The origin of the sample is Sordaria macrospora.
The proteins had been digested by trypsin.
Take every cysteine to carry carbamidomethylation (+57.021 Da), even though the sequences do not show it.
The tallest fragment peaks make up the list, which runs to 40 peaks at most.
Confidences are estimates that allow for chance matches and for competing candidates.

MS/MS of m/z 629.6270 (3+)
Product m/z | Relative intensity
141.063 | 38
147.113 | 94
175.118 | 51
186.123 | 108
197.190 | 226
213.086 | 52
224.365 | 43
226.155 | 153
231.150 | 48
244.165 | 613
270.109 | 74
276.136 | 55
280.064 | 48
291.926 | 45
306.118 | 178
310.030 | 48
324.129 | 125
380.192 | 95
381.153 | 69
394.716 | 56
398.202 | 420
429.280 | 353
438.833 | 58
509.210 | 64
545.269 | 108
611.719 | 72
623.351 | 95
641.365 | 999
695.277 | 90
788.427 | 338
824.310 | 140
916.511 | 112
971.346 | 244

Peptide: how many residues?
It has 17 residues.

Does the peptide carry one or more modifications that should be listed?
Yes. Modification(s): oxidation on M9.

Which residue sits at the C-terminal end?
Lysine [K].

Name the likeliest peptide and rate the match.
ADHGNAEEM(+15.99)KFPDGKPK
Match confidence: very high, 99%

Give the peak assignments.
147.113 y1; 244.165 y2; 429.280 y4; 641.365 y6; 788.427 y7; 394.716 y7 2+; 916.511 y8; 324.129 b3; 381.153 b4; 695.277 b7; 824.310 b8; 971.346 b9; 226.155 y2-H2O; 623.351 y6-H2O; 306.118 b3-H2O; 186.123 int(GK); 213.086 int(PD); 270.109 int(PDG); 276.136 int(M(+15.99)K); 398.202 int(PDGK)

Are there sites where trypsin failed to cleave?
1: after K10.

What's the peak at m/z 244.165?
The peak at m/z 244.165 is y2: the last 2 residues (PK), charge 1+.

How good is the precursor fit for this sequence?
The m/z should be 629.6282 in theory, so the error is -2.0 ppm.